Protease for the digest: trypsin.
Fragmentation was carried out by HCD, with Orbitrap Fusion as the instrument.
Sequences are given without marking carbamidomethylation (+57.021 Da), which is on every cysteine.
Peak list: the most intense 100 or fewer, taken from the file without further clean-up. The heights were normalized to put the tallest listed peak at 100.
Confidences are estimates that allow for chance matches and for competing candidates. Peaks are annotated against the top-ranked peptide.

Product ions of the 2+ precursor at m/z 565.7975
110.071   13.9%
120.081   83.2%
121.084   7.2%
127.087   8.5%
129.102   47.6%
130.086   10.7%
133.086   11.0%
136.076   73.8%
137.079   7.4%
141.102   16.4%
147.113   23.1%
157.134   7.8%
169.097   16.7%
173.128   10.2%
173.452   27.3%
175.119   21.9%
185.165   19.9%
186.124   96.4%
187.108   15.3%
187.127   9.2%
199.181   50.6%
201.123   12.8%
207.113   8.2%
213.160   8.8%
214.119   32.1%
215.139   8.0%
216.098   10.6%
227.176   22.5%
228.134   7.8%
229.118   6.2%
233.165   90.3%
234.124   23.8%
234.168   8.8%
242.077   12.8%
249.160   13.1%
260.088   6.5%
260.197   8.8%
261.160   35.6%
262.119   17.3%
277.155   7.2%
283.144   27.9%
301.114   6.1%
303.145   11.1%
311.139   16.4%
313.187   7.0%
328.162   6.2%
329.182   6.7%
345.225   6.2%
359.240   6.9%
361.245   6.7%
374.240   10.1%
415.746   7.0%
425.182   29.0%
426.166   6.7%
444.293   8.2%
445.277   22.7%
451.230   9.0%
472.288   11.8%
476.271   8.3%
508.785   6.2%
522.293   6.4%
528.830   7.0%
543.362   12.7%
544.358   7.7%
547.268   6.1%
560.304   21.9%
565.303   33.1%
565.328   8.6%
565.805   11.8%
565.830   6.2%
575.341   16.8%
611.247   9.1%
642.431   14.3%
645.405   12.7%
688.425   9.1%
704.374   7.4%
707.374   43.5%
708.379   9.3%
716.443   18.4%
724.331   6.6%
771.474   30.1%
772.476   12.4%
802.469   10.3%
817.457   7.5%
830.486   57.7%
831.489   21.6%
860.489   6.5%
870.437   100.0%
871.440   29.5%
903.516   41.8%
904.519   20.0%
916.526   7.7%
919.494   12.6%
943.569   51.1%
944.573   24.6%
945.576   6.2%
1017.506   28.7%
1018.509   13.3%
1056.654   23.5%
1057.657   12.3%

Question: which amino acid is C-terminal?
K = lysine.

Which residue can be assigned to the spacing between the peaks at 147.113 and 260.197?
The gap amounts to 113.084; the matching residue is leucine or isoleucine (L/I) at residue mass 113.084.

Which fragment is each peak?
120.08 imm. F | 121.08 imm. F isotope | 129.10 y1-H2O | 130.09 y1-NH3 | 136.08 imm. Y | 137.08 imm. Y isotope | 147.11 y1 | 233.17 a2 | 234.17 a2 isotope | 260.20 y2 | 261.16 b2 | 301.11 internal DAN | 374.24 y3 | 426.17 internal YFD | 445.28 y4 | 560.30 y5 | 707.37 y6 | 708.38 y6 isotope | 870.44 y7 | 871.44 y7 isotope | 1017.51 y8 | 1018.51 y8 isotope

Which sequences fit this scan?
* IFYFDANIK (99%)
Probably co-isolated: LLTNIVDLTK [z=2] - 227.18 b2 | 361.25 y3 | 476.27 y4 | 575.34 y5 | 688.43 y6 | 802.47 y7 | 903.52 y8